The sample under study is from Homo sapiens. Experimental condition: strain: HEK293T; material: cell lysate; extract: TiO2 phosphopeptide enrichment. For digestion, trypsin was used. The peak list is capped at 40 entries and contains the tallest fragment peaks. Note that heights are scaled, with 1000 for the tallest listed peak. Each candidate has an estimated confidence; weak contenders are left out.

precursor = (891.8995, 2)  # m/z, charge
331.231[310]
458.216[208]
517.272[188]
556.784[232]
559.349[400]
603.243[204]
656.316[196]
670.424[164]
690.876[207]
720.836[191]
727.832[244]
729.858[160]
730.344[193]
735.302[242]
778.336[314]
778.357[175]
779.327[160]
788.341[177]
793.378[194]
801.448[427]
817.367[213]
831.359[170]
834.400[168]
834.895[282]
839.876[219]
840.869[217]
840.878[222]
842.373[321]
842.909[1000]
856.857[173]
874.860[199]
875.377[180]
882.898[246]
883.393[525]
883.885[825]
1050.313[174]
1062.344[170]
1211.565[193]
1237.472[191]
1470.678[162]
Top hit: NLTEDNS[+79.9663]QNQDLIAK, probability 75%; NLT[+79.9663]EDNSQNQDLIAK, probability 10%
Protein match: Ataxin-10 (ATXN10, Q9UBB4)
Position in protein: 424-438
Interpreted peaks under the best match:
  331.231 y3
  559.349 y5
  801.448 y7
  778.336 y13++
  458.216 b4
  556.784 y10-H3PO4++
  842.909 p-H3PO4++
  882.898 p-H2O++
  883.393 p-NH3++